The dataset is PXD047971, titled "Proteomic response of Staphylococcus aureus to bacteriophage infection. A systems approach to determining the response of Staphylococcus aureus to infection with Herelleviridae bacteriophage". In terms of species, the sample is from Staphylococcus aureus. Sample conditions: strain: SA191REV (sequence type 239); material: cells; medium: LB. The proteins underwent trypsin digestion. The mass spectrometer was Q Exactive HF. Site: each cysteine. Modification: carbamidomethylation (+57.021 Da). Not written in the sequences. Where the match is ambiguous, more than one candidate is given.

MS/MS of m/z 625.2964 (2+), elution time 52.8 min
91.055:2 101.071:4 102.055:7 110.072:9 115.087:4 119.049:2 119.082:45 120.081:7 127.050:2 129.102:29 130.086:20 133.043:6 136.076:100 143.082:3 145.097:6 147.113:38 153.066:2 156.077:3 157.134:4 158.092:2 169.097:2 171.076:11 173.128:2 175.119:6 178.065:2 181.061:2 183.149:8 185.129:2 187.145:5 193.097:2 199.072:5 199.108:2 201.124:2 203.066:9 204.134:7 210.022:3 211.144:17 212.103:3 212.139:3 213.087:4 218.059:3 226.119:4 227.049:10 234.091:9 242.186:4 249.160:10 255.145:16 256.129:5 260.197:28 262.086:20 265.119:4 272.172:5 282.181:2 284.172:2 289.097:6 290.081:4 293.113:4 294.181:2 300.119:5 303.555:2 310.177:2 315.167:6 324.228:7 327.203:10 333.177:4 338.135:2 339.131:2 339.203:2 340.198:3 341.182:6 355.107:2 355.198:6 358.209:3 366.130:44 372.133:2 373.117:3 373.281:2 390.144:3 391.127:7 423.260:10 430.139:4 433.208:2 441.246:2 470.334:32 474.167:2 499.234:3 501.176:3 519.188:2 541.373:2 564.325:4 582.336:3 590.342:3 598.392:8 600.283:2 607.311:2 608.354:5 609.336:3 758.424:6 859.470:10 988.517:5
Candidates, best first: {"TCETCGAPLIK": "90%"}
Mods: only the fixed ones
Chemical formula: C51H88N14O18S2
Calculated monoisotopic mass: 1248.5842 Da
Precursor mass error: -4.8 ppm
Explained intensity: 34%
Cleavages seen: 9 of 10
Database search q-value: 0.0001
Order taken from the database: T1-C2
What each peak is:
ion	m/z
y1	147.113
y4	470.334
y1-H2O	129.102
y2	260.197
b2	262.086
y1-NH3	130.086
y8	859.470
a2	234.091
y6	598.392
imm. E	102.055
internal PLI	324.228
b3	391.127
imm. C(cam)	133.043
y7	758.424
internal CGA	289.097
y9	988.517
internal GAP	226.119
y2-H2O	242.186
internal TCGA	390.144
b3-H2O	373.117
internal GAPL	339.203
y5	541.373
b4-H2O	474.167
y3	373.281
internal APL	282.181